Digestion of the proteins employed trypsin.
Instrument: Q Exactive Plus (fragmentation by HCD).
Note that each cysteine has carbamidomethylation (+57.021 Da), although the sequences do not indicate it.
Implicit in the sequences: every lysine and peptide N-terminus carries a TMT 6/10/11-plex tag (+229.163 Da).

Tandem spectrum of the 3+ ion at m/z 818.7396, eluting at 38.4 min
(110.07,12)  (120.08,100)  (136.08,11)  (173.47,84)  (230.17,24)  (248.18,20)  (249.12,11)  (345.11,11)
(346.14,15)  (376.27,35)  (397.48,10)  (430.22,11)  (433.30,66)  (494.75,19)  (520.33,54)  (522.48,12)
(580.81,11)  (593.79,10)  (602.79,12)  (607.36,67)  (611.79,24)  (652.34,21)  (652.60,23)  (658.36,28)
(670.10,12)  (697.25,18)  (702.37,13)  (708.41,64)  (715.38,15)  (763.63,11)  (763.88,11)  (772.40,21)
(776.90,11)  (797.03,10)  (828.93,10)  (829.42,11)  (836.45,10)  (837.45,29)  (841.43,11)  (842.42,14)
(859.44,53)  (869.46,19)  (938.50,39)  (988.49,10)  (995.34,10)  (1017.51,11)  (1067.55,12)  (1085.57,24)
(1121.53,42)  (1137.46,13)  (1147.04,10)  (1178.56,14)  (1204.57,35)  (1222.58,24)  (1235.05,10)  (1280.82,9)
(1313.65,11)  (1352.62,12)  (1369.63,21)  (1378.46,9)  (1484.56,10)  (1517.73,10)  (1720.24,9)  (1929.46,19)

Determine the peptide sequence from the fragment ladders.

The precursor's neutral mass is 2453.197 Da, given m/z 818.7396 and charge 3+.

y series, C-terminal residue first, counted from water plus a proton (19.018):
y1 376.27: +357.25 = K(+229.16)
y2 433.30: +57.03 = G
y3 520.33: +87.03 = S
y4 607.36: +87.03 = S
y5 708.41: +101.05 = T
y6 837.45: +129.04 = E
y7 938.50: +101.05 = T
y8 1085.57: +147.07 = F
MH+ minus the last y ion: 1368.63 = an unread stretch

For the b series, read from the N-terminus and start from a proton (1.007):
b(n) 658.36: +657.35 = an unread stretch
b(n) 715.38: +57.02 = G
b(n) 772.40: +57.02 = G
b(n) 859.44: +87.04 = S
b(n) 1121.53: +262.09 = possibly D + F, or M + M (order not shown)
b(n) 1222.58: +101.05 = T

From b 1222.58, y 1085.57 and the neutral mass: 147.06 = F

So far the sequence reads [657.35 Da]GGS[262.09 Da]TFFTETSSGK, with masses in place of the unread parts.

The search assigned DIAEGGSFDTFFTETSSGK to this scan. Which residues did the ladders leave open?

[+229.1629]-DIAE weighs 657.354, for the gap of 657.35.
FD weighs 262.095, for the gap of 262.09.
Calculated mass 2453.200 Da; observed 2453.197 Da.

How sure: near certain
Identified fragments: 376.27: y1, 433.30: y2, 520.33: y3, 607.36: y4, 708.41: y5, 837.45: y6, 938.50: y7, 1085.57: y8, 658.36: b4, 715.38: b5, 772.40: b6, 859.44: b7, 1121.53: b9, 1222.58: b10, 1067.55: y8-H2O, 841.43: b7-H2O, 988.49: b8-H2O, 1204.57: b10-H2O, 249.12: TF internal, 120.08: imm(F), 230.17: cleaved tag